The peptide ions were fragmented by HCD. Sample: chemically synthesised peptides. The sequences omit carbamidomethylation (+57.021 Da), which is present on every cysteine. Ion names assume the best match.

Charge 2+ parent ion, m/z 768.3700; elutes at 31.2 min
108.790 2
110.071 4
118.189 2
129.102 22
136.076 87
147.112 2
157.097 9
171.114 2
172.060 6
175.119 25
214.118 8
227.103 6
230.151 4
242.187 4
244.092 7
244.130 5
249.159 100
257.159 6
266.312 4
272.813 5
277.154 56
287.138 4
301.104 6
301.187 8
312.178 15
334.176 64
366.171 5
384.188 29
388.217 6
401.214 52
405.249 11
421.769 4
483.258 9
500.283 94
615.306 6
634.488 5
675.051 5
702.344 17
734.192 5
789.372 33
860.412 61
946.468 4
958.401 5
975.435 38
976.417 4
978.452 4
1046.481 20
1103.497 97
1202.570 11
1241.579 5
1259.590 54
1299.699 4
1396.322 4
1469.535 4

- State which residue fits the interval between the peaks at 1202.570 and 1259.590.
  The two peaks differ by 57.020; this matches glycine (G), residue mass 57.021.

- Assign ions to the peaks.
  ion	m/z
internal-GV-CO	129.102
imm(Y)	136.076
internal-GV	157.097
internal-LG	171.114
y1	175.119
internal-GVG	214.118
internal-PE	227.103
internal-GAD	244.092
a2	249.159
b2	277.154
y2-NH3	287.138
b3	334.176
y3-NH3	384.188
y3	401.214
y4-NH3	483.258
y4	500.283
y5	615.306
y6	702.344
y7	789.372
y8	860.412
y9-NH3	958.401
y9	975.435
y10	1046.481
y11	1103.497
y12	1202.570
y13-H2O	1241.579
y13	1259.590

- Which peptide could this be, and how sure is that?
    YLGVGADASSDVPER (confidence 99%)